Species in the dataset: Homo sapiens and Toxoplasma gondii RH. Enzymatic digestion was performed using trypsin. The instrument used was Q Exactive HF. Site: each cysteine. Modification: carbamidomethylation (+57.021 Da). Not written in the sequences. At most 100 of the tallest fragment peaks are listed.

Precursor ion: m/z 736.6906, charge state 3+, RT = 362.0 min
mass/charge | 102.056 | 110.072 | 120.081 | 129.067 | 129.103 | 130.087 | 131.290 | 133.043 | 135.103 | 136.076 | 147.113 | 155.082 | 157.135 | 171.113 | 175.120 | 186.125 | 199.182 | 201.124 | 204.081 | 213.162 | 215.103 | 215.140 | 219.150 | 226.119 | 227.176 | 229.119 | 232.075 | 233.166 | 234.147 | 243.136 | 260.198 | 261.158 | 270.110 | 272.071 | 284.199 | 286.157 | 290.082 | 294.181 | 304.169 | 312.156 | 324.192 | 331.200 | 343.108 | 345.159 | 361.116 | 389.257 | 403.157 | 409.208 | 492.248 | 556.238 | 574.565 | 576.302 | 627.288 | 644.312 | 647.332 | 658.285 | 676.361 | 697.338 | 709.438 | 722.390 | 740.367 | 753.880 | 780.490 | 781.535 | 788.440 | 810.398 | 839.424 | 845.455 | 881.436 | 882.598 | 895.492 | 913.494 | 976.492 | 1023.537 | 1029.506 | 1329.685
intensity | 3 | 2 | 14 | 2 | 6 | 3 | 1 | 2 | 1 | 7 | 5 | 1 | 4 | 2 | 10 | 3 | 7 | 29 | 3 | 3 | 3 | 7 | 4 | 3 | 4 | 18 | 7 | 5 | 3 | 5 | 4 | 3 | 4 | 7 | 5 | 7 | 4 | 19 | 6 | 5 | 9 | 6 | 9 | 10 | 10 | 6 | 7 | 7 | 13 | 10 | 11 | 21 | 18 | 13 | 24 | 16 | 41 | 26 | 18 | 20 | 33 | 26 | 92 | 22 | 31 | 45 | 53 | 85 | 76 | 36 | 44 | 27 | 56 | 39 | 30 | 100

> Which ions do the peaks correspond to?
102.056 → a1
110.072 → immonium H
120.081 → immonium F
129.103 → y1-H2O
130.087 → y1-NH3
133.043 → immonium C(cam)
147.113 → y1
201.124 → a2
229.119 → b2
270.110 → y4-NH3^2
284.199 → int. VLA
294.181 → y2
324.192 → b3-H2O
343.108 → int. ECA-H2O
345.159 → int. CAI
361.116 → int. ECA
409.208 → y3
492.248 → y4-CH4SO
556.238 → y4
627.288 → y5
697.338 → y12^2
740.367 → y6
753.880 → y13^2
839.424 → y7
976.492 → y8

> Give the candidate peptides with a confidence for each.
EVIECAISAMQHVLAM(ox)DFK - firm, 99%

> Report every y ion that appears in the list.
y1, y2, y3, y4, y5, y6, y7, y8, y12 and y13.

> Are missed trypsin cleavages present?
None.

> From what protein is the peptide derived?
Proteasome subunit alpha type 6, putative (BN1205_102380, B9PPF2, Toxoplasma gondii), residues 200 to 218.